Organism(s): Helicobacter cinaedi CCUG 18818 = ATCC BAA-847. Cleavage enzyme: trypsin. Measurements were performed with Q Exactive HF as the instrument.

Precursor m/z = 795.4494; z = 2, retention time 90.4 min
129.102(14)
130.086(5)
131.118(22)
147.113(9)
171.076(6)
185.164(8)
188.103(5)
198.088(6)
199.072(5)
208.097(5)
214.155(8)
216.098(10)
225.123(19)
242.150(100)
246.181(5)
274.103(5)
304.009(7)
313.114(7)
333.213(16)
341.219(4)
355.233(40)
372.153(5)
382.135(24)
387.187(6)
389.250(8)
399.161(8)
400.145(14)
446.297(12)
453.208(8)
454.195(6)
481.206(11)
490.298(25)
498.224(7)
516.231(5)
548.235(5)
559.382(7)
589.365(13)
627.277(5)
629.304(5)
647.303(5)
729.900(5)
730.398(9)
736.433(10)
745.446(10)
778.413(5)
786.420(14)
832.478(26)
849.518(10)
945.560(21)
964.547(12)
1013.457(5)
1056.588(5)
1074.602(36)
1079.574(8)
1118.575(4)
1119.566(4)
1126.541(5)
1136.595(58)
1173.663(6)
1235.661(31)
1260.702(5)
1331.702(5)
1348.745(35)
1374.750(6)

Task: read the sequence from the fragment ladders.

The neutral mass is 1588.884 Da for the 2+ precursor at m/z 795.4494.

For the y series, read from the C-terminus and start from water plus a proton (19.018):
y1 147.113: +128.095 = K
y3 389.250: +242.137 = perhaps E + L/I, or K + N (order unknown)
y4 490.298: +101.048 = T
y5 589.365: +99.067 = V
y6 736.433: +147.068 = F
y7 849.518: +113.085 = L/I
y8 964.547: +115.029 = D
y9 1079.574: +115.027 = D
y10 1136.595: +57.021 = G
y11 1235.661: +99.066 = V
y12 1348.745: +113.084 = L/I
How far from the last y ion to MH+? 241.15 = perhaps L/I + Q (order unknown)

b series, read from the N-terminus, starting from a proton (1.007):
b2 242.150: +241.143 = perhaps L/I + Q (order unknown)
b3 355.233: +113.083 = L/I

The steps fix (241.143 Da)LVGDDLFVT(242.137 Da)K, where a mass stands for residues that they leave open. Leu and Ile weigh the same, so both are written L.

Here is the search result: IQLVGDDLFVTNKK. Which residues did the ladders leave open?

241.143 = IQ (calculated 241.143)
242.137 = NK (calculated 242.138)
Total: 1588.882 Da calculated, 1588.884 Da from the precursor.

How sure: 0.99
Explained peaks: 129.102 y1-H2O, 130.086 y1-NH3, 147.113 y1, 214.155 a2, 225.123 b2-NH3, 242.150 b2, 341.219 internal QLV, 355.233 b3, 389.250 y3, 490.298 y4, 589.365 y5, 729.900 y13-H2O^2, 730.398 y13-NH3^2, 736.433 y6, 849.518 y7, 964.547 y8, 1079.574 y9, 1118.575 y10-H2O, 1119.566 y10-NH3, 1136.595 y10, 1235.661 y11, 1348.745 y12
Looks chimeric with: QSNSVELSGEILSVK/2 at m/z 795.42, with 216.098 b2, 246.181 y2, 333.213 y3, 446.297 y4, 559.382 y5, 745.446 y7, 832.478 y8, 945.560 y9, 1074.602 y10, 1173.663 y11, 1260.702 y12, 1374.750 y13